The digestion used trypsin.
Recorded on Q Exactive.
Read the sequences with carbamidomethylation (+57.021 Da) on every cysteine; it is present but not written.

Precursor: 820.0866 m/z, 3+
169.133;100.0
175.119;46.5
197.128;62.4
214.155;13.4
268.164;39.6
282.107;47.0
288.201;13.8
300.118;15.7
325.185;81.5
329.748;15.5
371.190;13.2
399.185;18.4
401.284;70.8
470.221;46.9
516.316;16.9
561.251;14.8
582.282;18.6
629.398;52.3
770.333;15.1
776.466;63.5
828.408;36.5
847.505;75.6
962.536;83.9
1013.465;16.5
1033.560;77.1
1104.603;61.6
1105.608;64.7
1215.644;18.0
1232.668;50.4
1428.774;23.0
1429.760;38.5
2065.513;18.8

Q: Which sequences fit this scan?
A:
  DSPVASSGSIEPVQAADAFLDLIR	99%

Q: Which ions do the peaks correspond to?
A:
175.119 y1
288.201 y2
401.284 y3
516.316 y4
629.398 y5
776.466 y6
847.505 y7
962.536 y8
1033.560 y9
1104.603 y10
1232.668 y11
1428.774 y13
300.118 b3
399.185 b4
470.221 b5
1215.644 y11-NH3
282.107 b3-H2O
770.333 b9-H2O
371.190 a4
169.133 int. PV-CO
197.128 int. PV
268.164 int. PVA
325.185 int. PVQ
1105.608 y10 M+1

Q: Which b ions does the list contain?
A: b3, b4 and b5.

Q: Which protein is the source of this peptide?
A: Amino acid transporter (slc1a6, A0A8M3AXC7), residues 181 to 204.

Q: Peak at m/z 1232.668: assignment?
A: Peak at m/z 1232.668, assigned y11: the last 11 residues (QAADAFLDLIR), charge 1+.